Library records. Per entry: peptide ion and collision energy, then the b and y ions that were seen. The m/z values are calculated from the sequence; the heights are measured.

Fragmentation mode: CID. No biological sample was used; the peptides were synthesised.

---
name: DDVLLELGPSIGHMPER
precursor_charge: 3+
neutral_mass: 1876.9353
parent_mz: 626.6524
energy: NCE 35
x: [201.111, 231.061, 304.162, 330.130, 335.160, 363.671, 401.214, 420.213, 443.214, 463.729, 512.256, 532.255, 540.766, 556.298, 597.308, 661.830, 669.314, 685.340, 718.372, 726.335, 739.371, 774.914, 787.898, 798.424, 824.448, 839.419, 855.446, 881.961, 926.451, 952.499, 1023.504, 1039.531, 1152.615, 1209.636]
intensity: [16, 29, 7, 226, 4, 19, 13, 19, 198, 11, 460, 20, 999, 219, 418, 735, 12, 161, 900, 39, 9, 828, 11, 412, 169, 97, 138, 5, 2, 4, 4, 4, 4, 2]
label: ["y3++", "b2", "y2", "b3", "y5++", "y6++", "y3", "y7++", "b4", "y8++", "y9++", "y4", "y10++", "b5", "y11++", "y12++", "y5", "b6", "y13++", "y6", "b14++", "y14++", "b15++", "b7", "y15++", "y7", "b8", "y16++", "y8", "b9", "y9", "b10", "b11", "b12"]

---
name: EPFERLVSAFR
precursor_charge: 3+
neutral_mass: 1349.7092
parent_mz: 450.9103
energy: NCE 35
x: [175.119, 197.116, 227.103, 240.632, 290.166, 322.187, 330.161, 346.708, 374.171, 393.224, 424.759, 436.237, 480.257, 489.280, 503.214, 515.272, 562.814, 579.325, 588.806, 611.341, 659.315, 692.409, 772.399]
intensity: [28, 8, 45, 115, 66, 73, 4, 9, 9, 87, 150, 45, 999, 69, 5, 4, 96, 114, 13, 82, 5, 4, 2]
label: ["y1", "y3++", "b2", "y4++", "y5++", "y2", "b5++", "y6++", "b3", "y3", "y7++", "b7++", "y4", "y8++", "b4", "b9++", "y9++", "y5", "b10++", "y10++", "b5", "y6", "b6"]

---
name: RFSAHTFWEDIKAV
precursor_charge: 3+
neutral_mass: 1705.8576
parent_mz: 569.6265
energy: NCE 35
x: [189.123, 196.108, 273.168, 300.156, 304.177, 317.218, 350.680, 391.209, 424.214, 430.302, 462.246, 504.263, 517.254, 545.329, 554.787, 581.775, 599.305, 623.317, 639.289, 674.372, 695.831, 700.353, 702.351, 759.878, 795.397, 847.421, 860.451, 1007.520, 1033.500, 1108.567, 1162.543, 1277.570, 1390.654]
intensity: [50, 2, 5, 85, 8, 37, 169, 11, 196, 216, 112, 73, 155, 88, 161, 77, 113, 10, 999, 64, 512, 37, 8, 331, 92, 41, 189, 39, 2, 24, 8, 9, 10]
label: ["y2", "b3++", "y5++", "b5++", "b2", "y3", "b6++", "b3", "b7++", "y4", "b4", "y8++", "b8++", "y5", "y9++", "b9++", "b5", "y10++", "b10++", "y6", "b11++", "b6", "y12++", "b12++", "b13++", "b7", "y7", "y8", "b8", "y9", "b9", "b10", "b11"]

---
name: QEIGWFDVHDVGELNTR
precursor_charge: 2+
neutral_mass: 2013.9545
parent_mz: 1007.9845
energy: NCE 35
x: [371.193, 390.210, 428.214, 452.230, 503.294, 570.294, 614.275, 614.293, 627.807, 632.336, 663.809, 689.358, 692.320, 701.341, 756.841, 761.362, 788.426, 794.381, 813.383, 822.892, 870.405, 876.389, 879.434, 903.453, 920.929, 975.457, 1040.512, 1112.516, 1139.580, 1227.543, 1254.607, 1326.611, 1383.633, 1401.676, 1512.675, 1587.755, 1625.759, 1644.776, 1739.802, 1757.861, 1840.850, 1886.903]
intensity: [24, 69, 18, 3, 284, 103, 61, 61, 35, 79, 15, 881, 6, 338, 9, 31, 801, 110, 9, 395, 35, 131, 658, 633, 27, 188, 999, 99, 807, 122, 466, 173, 25, 486, 50, 50, 24, 98, 6, 19, 20, 4]
label: ["b3", "y3", "b4", "y8++", "y4", "y10++", "b10++", "b5", "y11++", "y5", "b11++", "y6", "b12++", "y12++", "b13++", "b6", "y7", "y13++", "b14++", "y14++", "b15++", "b7", "y15++", "y8", "b16++", "b8", "y9", "b9", "y10", "b10", "y11", "b11", "b12", "y12", "b13", "y13", "b14", "y14", "b15", "y15", "b16", "y16"]

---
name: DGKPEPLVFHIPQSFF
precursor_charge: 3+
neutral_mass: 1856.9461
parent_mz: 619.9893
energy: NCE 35
x: [264.127, 301.151, 313.155, 369.195, 398.203, 400.187, 418.729, 438.224, 492.263, 511.758, 527.246, 528.245, 560.793, 561.293, 617.335, 624.299, 625.298, 665.861, 729.891, 730.882, 737.383, 738.382, 773.407, 779.409, 836.451, 843.456, 846.941, 875.441, 983.520, 1022.509, 1120.579, 1121.578, 1233.663, 1234.662, 1545.806]
intensity: [1, 5, 96, 5, 4, 36, 18, 1, 8, 8, 11, 20, 74, 56, 1, 2, 13, 18, 333, 53, 16, 22, 450, 11, 15, 2, 999, 6, 10, 11, 2, 2, 1, 1, 1]
label: ["b5++", "b3", "y2", "b7++", "b4", "y3", "b8++", "y7++", "b9++", "y8++", "b5", "y4", "b10++", "y9++", "b11++", "b6", "y5", "b12++", "b13++", "y12++", "b7", "y6", "b14++", "y13++", "b8", "y14++", "b15++", "y7", "b9", "y8", "b10", "y9", "b11", "y10", "b14"]

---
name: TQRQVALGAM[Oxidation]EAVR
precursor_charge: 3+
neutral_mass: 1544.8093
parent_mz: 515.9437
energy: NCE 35
x: [173.116, 175.119, 193.611, 230.114, 237.637, 257.640, 274.187, 307.174, 311.155, 342.693, 345.224, 346.673, 375.184, 386.215, 399.235, 427.746, 431.726, 463.264, 467.245, 474.267, 536.782, 580.808, 601.303, 613.342, 621.302, 636.822, 658.859, 684.379, 686.356, 692.340, 722.888, 749.361, 797.463, 854.484, 862.445, 925.521, 933.482, 1032.551, 1072.557]
intensity: [16, 106, 4, 70, 8, 19, 203, 62, 186, 299, 153, 154, 365, 60, 542, 217, 570, 408, 159, 310, 141, 70, 377, 133, 430, 257, 160, 377, 407, 280, 18, 999, 310, 69, 319, 42, 60, 1, 4]
label: ["y3++", "y1", "b3++", "b2", "y4++", "b4++", "y2", "b5++", "y5++", "b6++", "y3", "y6++", "y7++", "b3", "b7++", "b8++", "y8++", "b9++", "y9++", "y4", "b10++", "y11++", "b11++", "b5", "y5", "b12++", "y12++", "b6", "b13++", "y6", "y13++", "y7", "b7", "b8", "y8", "b9", "y9", "y10", "b10"]